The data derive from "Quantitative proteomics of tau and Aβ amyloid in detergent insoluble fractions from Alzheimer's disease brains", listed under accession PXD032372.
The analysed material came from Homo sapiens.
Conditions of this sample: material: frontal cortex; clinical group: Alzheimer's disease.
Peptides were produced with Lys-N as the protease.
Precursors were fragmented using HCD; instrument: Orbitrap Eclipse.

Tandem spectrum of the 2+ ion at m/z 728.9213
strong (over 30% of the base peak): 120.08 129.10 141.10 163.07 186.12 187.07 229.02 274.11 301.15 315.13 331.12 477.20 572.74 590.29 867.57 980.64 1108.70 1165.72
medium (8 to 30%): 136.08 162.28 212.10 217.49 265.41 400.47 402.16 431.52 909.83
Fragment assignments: y2 (163.07), b1 (186.12), internal-GE (187.07), y3-H2O (274.11), b2 (301.15), y4-H2O (331.12), y5-H2O (402.16), y6 (477.20), y7 (590.29), b7 (867.57), b8 (980.64), b10 (1108.70), b11 (1165.72)
Possible peptides:
1. (cam)-KDVKLLLLGAGESG [55%]
2. KD(cam)VKLLLLGAGESG [20%]
3. K(cam)DVKLLLLGAGESG [10%]
4. KDVK(cam)LLLLGAGESG [5%]
Same sequence; the site is what is uncertain.
Protein match: Guanine nucleotide-binding protein G(o) subunit alpha (GNAO1, P09471)